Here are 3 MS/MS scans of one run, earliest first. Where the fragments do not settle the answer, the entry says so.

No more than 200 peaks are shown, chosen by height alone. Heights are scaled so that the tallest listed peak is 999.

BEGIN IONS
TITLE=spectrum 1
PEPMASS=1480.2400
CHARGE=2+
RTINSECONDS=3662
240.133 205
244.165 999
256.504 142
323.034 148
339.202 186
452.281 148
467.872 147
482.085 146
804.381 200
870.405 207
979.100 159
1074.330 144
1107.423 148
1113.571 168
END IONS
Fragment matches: 244.165: y2, 804.381: y8, 1113.571: y11, 452.281: b5, 240.133: int. PAA, 339.202: int. PAAV
Rank 1: LPAAVSTLQEMAP(ox)GTTFNPVIGDSSVDPK at M+1 - speculative or LPAAVSTLQEM(ox)APGTTFNPVIGDSSVDPK at M+1 - speculative
Too few site-determining ions to place the modification firmly.

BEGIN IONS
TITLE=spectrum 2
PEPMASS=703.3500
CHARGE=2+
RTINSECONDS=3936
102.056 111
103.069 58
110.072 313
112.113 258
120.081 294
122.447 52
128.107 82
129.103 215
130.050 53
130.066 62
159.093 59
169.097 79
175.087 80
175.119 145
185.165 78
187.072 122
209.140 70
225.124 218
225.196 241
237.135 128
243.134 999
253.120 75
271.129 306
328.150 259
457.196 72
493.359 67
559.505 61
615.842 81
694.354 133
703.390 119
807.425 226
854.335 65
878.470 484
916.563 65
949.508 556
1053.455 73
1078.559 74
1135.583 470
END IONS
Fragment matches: 175.119: y1, 694.354: y5, 807.425: y6, 878.470: y7, 949.508: y8, 1078.559: y9, 1135.583: y10, 271.129: b2, 328.150: b3, 457.196: b4, 253.120: b2-H2O, 130.050: a1, 243.134: a2, 187.072: int. GE, 102.056: immonium E
Rank 1: (ac)-DLGEAALNEYLR - fair

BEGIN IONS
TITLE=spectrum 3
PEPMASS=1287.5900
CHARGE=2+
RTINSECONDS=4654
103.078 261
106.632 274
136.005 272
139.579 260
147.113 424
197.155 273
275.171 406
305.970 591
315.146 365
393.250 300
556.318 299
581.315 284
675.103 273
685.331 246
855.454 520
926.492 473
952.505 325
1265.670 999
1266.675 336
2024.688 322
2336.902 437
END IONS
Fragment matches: 147.113: y1, 393.250: y3, 556.318: y4, 855.454: y7, 926.492: y8, 1265.670: y11, 315.146: b3, 1266.675: y11+i
Rank 1: AWGLEM(ox)NC(cam)DTNPLEAGLEYFVK at M+1 - fair or AWGLEM(ox)N(deam)C(cam)DTNPLEAGLEYFVK - speculative or AWGLEM(ox)NC(cam)DTN(deam)PLEAGLEYFVK - speculative
A deamidated peptide is hard to tell from a heavier isotope of the unmodified one.
Taxon: Homo sapiens

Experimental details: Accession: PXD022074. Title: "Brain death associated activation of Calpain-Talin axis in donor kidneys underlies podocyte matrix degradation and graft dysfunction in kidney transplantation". The sample was obtained from Homo sapiens. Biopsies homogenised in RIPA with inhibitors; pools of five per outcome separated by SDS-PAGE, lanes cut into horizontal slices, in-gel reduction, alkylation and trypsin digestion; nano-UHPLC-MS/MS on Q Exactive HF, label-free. The sample: run type: fraction series; material: kidney cortex biopsy, pooled; fraction: gel slice 08. For digestion, trypsin was used. MS instrument: Q Exactive HF.